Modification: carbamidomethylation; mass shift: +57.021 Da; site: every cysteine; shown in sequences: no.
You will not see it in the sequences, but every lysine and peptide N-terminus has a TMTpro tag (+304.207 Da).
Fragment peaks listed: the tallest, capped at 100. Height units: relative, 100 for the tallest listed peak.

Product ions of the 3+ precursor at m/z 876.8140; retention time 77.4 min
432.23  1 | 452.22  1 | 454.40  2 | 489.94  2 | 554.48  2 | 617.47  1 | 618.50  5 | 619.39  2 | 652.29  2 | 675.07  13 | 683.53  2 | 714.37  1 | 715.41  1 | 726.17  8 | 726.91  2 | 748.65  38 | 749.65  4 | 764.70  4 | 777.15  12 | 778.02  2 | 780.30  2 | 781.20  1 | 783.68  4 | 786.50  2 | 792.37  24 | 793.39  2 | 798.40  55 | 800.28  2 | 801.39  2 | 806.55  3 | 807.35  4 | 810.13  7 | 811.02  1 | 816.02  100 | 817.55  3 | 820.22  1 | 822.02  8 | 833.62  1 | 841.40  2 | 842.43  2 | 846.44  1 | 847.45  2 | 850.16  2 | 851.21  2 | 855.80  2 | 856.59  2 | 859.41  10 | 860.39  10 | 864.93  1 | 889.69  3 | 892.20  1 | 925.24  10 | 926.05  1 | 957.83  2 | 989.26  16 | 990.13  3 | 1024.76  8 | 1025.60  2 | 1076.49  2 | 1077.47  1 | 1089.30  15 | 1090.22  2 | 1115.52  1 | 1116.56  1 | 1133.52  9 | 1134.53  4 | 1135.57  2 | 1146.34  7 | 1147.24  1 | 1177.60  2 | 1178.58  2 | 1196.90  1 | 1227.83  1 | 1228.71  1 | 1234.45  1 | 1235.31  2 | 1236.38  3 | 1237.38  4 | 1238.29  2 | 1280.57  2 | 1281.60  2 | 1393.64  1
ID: KAVAEQLFGPQAQAENTAF
Confidence: 0.99
Mods: only the fixed ones | Chemical formula: C106[13C]14H188N26[15N]4O35 | Taxon: Homo sapiens | Measured neutral mass: 2627.420 Da | Peptide ends: one end was not made by the enzyme
Assigned peaks:
- 618.50: b6^2
- 675.07: b7^2
- 748.65: b8^2
- 777.15: b9^2
- 780.30: y7
- 781.20: y7 M+1
- 851.21: y8
- 925.24: b12^2
- 989.26: b13^2
- 1024.76: b14^2
- 1076.49: y10
- 1077.47: y10 M+1
- 1089.30: b15^2
- 1133.52: y11
- 1134.53: y11 M+1
- 1146.34: b16^2
- 1280.57: y12
- 1281.60: y12 M+1

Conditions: The biological material was derived from Homo sapiens. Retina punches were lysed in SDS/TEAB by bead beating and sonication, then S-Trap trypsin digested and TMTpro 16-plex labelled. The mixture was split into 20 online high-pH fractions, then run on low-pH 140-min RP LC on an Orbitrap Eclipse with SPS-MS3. The sample: material: retina (macular punch inferior to fovea); mixed in multiplex: post-mortem interval 12 h and 18 h, 7 donors; fraction: high pH fraction 32% acetonitrile. enzyme=trypsin. The peptide ions were fragmented by CID; the mass spectrometer was Orbitrap Eclipse. The fragment scans are low resolution (about ±0.5 m/z).